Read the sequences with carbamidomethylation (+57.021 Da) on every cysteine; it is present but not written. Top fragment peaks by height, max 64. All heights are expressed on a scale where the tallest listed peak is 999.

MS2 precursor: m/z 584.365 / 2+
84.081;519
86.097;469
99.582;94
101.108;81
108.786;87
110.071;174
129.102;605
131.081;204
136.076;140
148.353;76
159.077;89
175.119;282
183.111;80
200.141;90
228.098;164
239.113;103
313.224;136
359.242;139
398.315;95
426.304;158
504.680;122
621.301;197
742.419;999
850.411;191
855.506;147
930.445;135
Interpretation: KAIIPAAGLGTR (prob. 0.90)
Molecular formula: C52H94N16O14; Explained intensity: 60%; Backbone bonds with an ion: 4 of 11; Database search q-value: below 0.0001; Protein's organism: Bacillus atrophaeus; Measured neutral mass: 1166.715 Da
Identified fragments: 175.12 y(1) | 742.42 y(8) | 855.51 y(9) | 200.14 b(2) | 313.22 b(3) | 426.30 b(4) | 183.11 b(2)-17 | 101.11 a(1) | 398.32 a(4) | 131.08 internal-GT-28 | 159.08 internal-GT | 84.08 imm. K-17 | 86.10 imm. L/I

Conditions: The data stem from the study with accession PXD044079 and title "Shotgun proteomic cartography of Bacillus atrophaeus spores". In terms of species, the sample is from Bacillus atrophaeus ATCC 9372. Sample details: strain: ATCC 9372; material: spores; extract: SDS-PAGE single band, trypsin digest. The enzyme used for digestion was trypsin. Instrument used: Q Exactive HF.